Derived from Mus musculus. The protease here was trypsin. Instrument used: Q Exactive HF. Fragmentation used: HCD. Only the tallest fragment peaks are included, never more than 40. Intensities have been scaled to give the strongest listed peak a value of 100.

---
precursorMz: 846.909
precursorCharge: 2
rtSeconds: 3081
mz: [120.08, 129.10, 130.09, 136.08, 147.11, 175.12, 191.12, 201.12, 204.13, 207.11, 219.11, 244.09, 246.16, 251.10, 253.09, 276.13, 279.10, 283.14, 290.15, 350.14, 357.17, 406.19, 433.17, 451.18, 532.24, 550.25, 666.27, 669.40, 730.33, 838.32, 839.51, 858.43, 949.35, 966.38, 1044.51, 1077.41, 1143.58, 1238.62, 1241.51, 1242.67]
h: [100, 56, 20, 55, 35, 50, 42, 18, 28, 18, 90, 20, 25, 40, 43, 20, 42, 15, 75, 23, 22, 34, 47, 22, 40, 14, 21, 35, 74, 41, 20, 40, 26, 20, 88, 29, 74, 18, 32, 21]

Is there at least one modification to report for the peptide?
No, nothing to report.

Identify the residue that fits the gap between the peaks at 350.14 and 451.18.
The residue mass of threonine (T) is 101.05, which matches the gap of 101.04.

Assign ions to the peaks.
136.08 = imm. Y, 175.12 = y1, 201.12 = int(TV), 246.16 = y2, 251.10 = a2, 279.10 = b2, 350.14 = b3, 433.17 = b4-H2O, 451.18 = b4, 532.24 = b5-H2O, 550.25 = b5, 730.33 = y6, 858.43 = y7, 1044.51 = y8, 1143.58 = y9

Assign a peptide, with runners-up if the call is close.
  DYATVVWKPEEEAR, 99%

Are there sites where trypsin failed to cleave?
Missed sites: 0.

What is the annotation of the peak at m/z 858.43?
m/z 858.43 = y7; the last 7 residues (KPEEEAR), charge 1+.

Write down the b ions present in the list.
b2, b3, b4 and b5.

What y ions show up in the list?
y1, y2, y6, y7, y8 and y9.